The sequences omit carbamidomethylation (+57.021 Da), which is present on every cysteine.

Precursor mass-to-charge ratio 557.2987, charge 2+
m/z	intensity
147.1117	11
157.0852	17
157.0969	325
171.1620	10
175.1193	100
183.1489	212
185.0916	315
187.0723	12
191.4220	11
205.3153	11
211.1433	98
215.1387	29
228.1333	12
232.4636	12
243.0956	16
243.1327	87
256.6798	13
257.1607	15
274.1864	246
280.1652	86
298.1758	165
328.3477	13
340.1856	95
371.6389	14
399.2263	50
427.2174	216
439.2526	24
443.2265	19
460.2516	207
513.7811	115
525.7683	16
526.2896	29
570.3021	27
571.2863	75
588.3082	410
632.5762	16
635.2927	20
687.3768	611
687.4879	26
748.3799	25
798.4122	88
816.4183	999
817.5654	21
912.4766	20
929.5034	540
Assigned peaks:
| m/z | ion |
|---|---|
| 157.0969 | a2 |
| 175.1193 | y1 |
| 183.1489 | int. PI-CO |
| 185.0916 | b2 |
| 187.0723 | int. GE |
| 211.1433 | int. PI |
| 215.1387 | int. IE-CO |
| 228.1333 | int. VQ |
| 243.1327 | int. IE |
| 257.1607 | y2-NH3 |
| 274.1864 | y2 |
| 280.1652 | b3-H2O |
| 298.1758 | b3 |
| 340.1856 | int. PIE |
| 399.2263 | a4 |
| 427.2174 | b4 |
| 439.2526 | int. PIEV |
| 443.2265 | y4-NH3 |
| 460.2516 | y4 |
| 513.7811 | y9++ |
| 526.2896 | b5 |
| 570.3021 | y5-H2O |
| 571.2863 | y5-NH3 |
| 588.3082 | y5 |
| 687.3768 | y6 |
| 798.4122 | y7-H2O |
| 816.4183 | y7 |
| 912.4766 | y8-NH3 |
| 929.5034 | y8 |
Likeliest peptide: SPIEVQGEVR
How sure: confident, 99%
Other possibilities: -
PTMs: none; Calculated monoisotopic mass: 1112.5826 Da; Mass error: +0.2 ppm; Intensity explained: 95%; From protein: Hemolysin (B9G79_15215, A0A1Z3NBG8); Position in protein: 173-182; Neutral mass: 1112.583 Da; Residues the ladder does not order: G7-E8

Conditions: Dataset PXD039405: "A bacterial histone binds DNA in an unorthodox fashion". Experimental condition: organism: Bdellovibrio bacteriovorus; material: cells; extract: whole cell extract; method: Q Exactive, HCD, 120 min gradient. Protease used: trypsin. Peptides were fragmented with HCD.